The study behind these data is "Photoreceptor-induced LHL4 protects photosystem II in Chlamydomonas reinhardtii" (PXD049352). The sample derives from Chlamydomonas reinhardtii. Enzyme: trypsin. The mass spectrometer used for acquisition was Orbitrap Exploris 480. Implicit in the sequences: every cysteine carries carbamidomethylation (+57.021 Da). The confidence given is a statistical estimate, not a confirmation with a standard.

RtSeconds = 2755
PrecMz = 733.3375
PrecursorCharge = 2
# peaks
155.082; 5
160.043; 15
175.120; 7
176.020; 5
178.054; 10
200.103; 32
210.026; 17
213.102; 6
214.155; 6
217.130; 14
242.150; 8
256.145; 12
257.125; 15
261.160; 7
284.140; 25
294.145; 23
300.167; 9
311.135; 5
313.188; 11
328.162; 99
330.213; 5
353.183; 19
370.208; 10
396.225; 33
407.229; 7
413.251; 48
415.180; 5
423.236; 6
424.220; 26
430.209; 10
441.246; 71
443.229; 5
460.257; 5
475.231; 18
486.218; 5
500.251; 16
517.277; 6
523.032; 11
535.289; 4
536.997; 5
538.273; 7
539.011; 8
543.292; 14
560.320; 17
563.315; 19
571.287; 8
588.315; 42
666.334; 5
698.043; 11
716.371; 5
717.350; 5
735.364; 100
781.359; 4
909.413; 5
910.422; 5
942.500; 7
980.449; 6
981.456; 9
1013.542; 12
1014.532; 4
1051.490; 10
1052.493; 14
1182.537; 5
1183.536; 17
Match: [Delta:H(2)C(2)]-AWMAAQDQPHER - outside chance
Annotated peaks: 175.120 (y1), 256.145 (a2), 284.140 (b2), 415.180 (b3), 486.218 (b4), 538.273 (y4), 666.334 (y5), 781.359 (y6), 909.413 (y7), 910.422 (y7 13C), 980.449 (y8), 1051.490 (y9), 1182.537 (y10)